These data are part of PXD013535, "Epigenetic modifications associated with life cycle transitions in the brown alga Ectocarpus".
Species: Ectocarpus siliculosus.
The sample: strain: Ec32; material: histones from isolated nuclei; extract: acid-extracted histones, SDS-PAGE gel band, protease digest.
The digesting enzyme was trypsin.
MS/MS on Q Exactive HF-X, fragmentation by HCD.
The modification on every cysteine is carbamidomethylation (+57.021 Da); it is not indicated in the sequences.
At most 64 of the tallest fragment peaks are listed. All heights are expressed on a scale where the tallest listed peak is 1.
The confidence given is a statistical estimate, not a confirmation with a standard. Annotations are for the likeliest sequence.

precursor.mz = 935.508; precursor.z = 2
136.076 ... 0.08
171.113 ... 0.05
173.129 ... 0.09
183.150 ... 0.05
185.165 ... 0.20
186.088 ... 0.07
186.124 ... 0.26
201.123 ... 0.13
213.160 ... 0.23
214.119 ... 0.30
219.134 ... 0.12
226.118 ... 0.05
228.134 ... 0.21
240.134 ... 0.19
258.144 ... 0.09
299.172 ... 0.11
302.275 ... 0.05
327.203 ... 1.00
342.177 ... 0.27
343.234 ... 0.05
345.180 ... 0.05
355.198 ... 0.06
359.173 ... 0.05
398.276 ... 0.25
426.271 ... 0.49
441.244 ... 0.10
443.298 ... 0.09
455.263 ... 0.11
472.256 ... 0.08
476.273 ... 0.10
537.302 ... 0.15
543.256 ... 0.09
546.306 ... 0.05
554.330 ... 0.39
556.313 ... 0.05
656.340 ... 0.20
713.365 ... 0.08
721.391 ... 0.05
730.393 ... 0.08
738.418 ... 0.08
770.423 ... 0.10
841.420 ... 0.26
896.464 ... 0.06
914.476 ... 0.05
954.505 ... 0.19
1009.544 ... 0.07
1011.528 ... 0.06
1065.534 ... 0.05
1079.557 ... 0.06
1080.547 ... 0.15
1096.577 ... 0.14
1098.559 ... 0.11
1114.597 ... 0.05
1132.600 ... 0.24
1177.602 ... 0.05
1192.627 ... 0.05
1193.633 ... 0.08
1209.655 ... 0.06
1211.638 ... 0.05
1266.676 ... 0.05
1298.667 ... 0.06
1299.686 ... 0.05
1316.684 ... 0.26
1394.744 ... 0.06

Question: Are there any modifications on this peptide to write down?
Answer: No, nothing to report.

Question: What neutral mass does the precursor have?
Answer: 1869.001 Da, which is the difference m/z − 1.00728 multiplied by 2.

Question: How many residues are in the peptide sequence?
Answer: The peptide has 19 residues.

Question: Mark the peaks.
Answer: {"219.134": "y2 +LS", "476.273": "y5 +LGS", "1132.600": "y12", "1316.684": "y14 +PS", "213.160": "b2 +VI", "327.203": "b3 +N", "426.271": "b4 +V", "554.330": "b5 +Q", "738.418": "b7 +PS", "1096.577": "b11", "1209.655": "b12 +L", "1266.676": "b13 +G", "1394.744": "b14 +Q", "201.123": "y2-H2O", "345.180": "y4-H2O", "1114.597": "y12-H2O", "1298.667": "y14-H2O", "537.302": "b5-NH3", "721.391": "b7-NH3", "1079.557": "b11-NH3", "1192.627": "b12-NH3", "185.165": "a2", "398.276": "a4", "171.113": "int. LG", "186.088": "int. GQ", "186.124": "int. NV-CO", "214.119": "int. NV", "226.118": "int. QP", "228.134": "int. IN", "240.134": "int. LGS-H2O", "258.144": "int. LGS", "299.172": "int. LGQ", "342.177": "int. NVQ", "359.173": "int. PGGF", "455.263": "int. INVQ", "472.256": "int. PGGFL", "543.256": "int. PSPGGF"}

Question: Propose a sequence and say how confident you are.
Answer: VINVQPSPGGFLGQLGSLS (confident)

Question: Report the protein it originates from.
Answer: Signal peptide peptidase (signal, D8LBW2), residues 798 to 816.

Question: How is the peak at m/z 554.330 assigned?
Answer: The m/z 554.330 peak is b5, meaning the first 5 residues (VINVQ), charge 1+.

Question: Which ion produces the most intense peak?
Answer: The signal at m/z 327.203 corresponds to b3, namely the first 3 residues (VIN), charge 1+.

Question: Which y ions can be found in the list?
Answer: y2, y5, y12 and y14.